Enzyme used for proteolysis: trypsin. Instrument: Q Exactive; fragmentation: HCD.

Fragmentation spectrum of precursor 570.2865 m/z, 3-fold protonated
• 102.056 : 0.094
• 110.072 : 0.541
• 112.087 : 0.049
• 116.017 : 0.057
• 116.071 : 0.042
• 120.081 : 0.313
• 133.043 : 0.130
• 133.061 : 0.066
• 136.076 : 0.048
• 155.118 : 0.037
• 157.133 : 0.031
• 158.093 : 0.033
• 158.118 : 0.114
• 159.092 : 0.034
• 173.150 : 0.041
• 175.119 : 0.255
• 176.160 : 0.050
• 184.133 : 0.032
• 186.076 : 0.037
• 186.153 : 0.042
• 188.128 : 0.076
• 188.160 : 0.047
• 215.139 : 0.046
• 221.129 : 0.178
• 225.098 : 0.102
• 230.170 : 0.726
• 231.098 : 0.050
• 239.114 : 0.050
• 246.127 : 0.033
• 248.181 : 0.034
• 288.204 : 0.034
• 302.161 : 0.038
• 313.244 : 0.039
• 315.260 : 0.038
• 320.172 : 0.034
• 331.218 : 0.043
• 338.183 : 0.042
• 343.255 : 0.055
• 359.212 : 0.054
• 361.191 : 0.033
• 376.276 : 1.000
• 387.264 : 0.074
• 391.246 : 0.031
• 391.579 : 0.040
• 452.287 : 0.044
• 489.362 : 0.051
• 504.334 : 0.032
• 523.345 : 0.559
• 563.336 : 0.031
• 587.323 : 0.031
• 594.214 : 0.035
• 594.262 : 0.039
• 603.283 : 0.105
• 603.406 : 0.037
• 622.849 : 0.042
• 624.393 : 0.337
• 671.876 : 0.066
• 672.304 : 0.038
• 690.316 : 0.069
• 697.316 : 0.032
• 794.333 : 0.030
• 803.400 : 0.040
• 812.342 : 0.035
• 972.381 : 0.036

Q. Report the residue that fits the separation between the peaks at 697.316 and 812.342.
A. Taking the difference yields 115.026, in agreement with aspartate (D), residue mass 115.027.

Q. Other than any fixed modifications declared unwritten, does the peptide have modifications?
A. Yes, namely carbamidomethylation on C8 and a TMT 6/10/11-plex tag on K12.

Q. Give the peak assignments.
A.
- 102.056: imm(E)
- 110.072: imm(H)
- 120.081: imm(F)
- 133.043: imm(C(cam))
- 215.139: LT internal
- 225.098: SH internal
- 230.170: tag ion
- 231.098: TE internal
- 239.114: HT internal
- 320.172: b3-H2O
- 338.183: b3
- 376.276: y1
- 523.345: y2
- 624.393: y3
- 697.316: b6
- 794.333: b7-H2O
- 812.342: b7
- 972.381: b8

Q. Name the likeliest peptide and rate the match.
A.
#1 ISHTEEDC[+57.0215]LTFK[+229.1629] (confident, 99%)

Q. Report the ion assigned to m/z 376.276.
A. It is y1 at m/z 376.276: the last residue (K), charge 1+.

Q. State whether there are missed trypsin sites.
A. None.

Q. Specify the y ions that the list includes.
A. y1, y2 and y3.